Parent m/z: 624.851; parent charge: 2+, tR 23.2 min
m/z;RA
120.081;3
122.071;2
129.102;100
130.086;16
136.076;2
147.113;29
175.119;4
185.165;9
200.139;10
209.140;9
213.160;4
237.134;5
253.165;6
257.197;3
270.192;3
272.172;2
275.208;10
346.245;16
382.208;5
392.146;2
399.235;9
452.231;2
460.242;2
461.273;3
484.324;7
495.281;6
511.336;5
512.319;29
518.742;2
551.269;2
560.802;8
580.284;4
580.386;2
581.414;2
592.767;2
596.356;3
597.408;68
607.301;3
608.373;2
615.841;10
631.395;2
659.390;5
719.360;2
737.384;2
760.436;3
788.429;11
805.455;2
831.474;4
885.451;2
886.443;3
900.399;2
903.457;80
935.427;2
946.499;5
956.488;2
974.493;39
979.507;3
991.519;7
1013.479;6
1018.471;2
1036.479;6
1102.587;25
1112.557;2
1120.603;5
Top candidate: LREIFEDAKK
How sure: 99%
Mods: none
Theoretical neutral mass: 1247.6874 Da
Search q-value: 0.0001
Precursor neutral mass: 1247.687 Da
Order not shown by the fragments: L1-R2
Labelled peaks:
| m/z | ion |
|---|---|
| 147.113 | y1 |
| 275.208 | y2 |
| 346.245 | y3 |
| 461.273 | y4 |
| 737.384 | y6 |
| 979.507 | y8 |
| 270.192 | b2 |
| 399.235 | b3 |
| 512.319 | b4 |
| 659.390 | b5 |
| 788.429 | b6 |
| 903.457 | b7 |
| 452.231 | b7++ |
| 974.493 | b8 |
| 1102.587 | b9 |
| 129.102 | y1-H2O |
| 130.086 | y1-NH3 |
| 257.197 | y2-H2O |
| 253.165 | b2-NH3 |
| 382.208 | b3-NH3 |
| 885.451 | b7-H2O |
| 956.488 | b8-H2O |
| 484.324 | a4 |
| 631.395 | a5 |
| 760.436 | a6 |
| 946.499 | a8 |
| 615.841 | precursor-H2O++ |
| 200.139 | int. AK |
| 392.146 | int. FED |
| 120.081 | imm(F) |

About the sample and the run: Experimental condition: organism: Metallosphaera javensis; material: whole cells; treatment: none (host monoculture). The protease here was trypsin. Acquisition details: instrument Orbitrap Exploris 480, fragmentation HCD.